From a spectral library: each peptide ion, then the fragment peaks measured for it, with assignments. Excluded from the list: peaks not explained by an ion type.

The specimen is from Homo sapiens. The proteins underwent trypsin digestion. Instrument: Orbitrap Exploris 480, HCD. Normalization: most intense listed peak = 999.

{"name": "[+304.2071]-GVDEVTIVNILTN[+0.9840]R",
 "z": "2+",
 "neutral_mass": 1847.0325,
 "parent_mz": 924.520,
 "peak_mz": [158.092, 175.119, 272.135, 273.119, 290.145, 305.214, 362.235, 391.193, 433.308, 461.303, 504.276, 576.330, 617.359, 705.372, 731.404, 776.445, 804.440, 830.471, 887.476, 905.487, 915.516, 943.555, 1000.562, 1018.571, 1044.603, 1117.641, 1143.672, 1231.685, 1254.705, 1272.714, 1344.769, 1387.742, 1486.811],
 "height": [133, 999, 254, 140, 691, 320, 296, 194, 119, 247, 165, 571, 114, 496, 210, 117, 449, 239, 298, 550, 227, 188, 191, 356, 416, 348, 349, 291, 107, 839, 181, 348, 112],
 "label": ["y1-NH3", "y1", "y2-H2O", "y2-NH3", "y2", "intact tag", "b1", "y3", "a2", "b2", "y4", "b3", "y5", "b4", "y6", "a5", "b5", "y7", "b6-H2O", "b6", "p-H2O^2+", "y8", "b7-H2O", "b7", "y9", "b8", "y10", "b9", "y11-H2O", "y11", "b10", "y12", "y13"]}
Assignment confidence: confident, 99%

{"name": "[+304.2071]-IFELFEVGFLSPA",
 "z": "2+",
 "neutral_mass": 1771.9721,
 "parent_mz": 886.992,
 "peak_mz": [120.080, 157.097, 167.081, 185.092, 187.107, 201.123, 233.164, 261.159, 274.139, 277.118, 286.140, 304.165, 305.214, 318.181, 330.181, 348.191, 390.202, 390.303, 405.213, 418.298, 565.364, 666.414, 694.408, 779.497, 789.481, 807.492, 926.564, 936.551, 954.560, 1055.605, 1065.595, 1083.603, 1154.672, 1182.669, 1239.691, 1358.770, 1386.757],
 "height": [890, 123, 23, 115, 907, 71, 42, 28, 182, 156, 46, 25, 76, 27, 26, 33, 27, 42, 35, 213, 96, 42, 566, 56, 32, 999, 49, 36, 298, 62, 37, 717, 24, 153, 234, 31, 39],
 "label": ["imm F", "internal-VG", "internal-SP-H2O", "internal-SP", "y2", "internal-LS", "internal-LF-CO", "internal-LF", "y3", "internal-FE", "internal-EVG", "internal-VGF", "intact tag", "internal-GFL", "internal-FLS-H2O", "internal-FLS", "internal-FEL", "a1", "internal-GFLS", "b1", "b2", "a3", "b3", "a4", "b4-H2O", "b4", "a5", "b5-H2O", "b5", "a6", "b6-H2O", "b6", "a7", "b7", "b8", "a9", "b9"]}
Assignment confidence: confident, 99%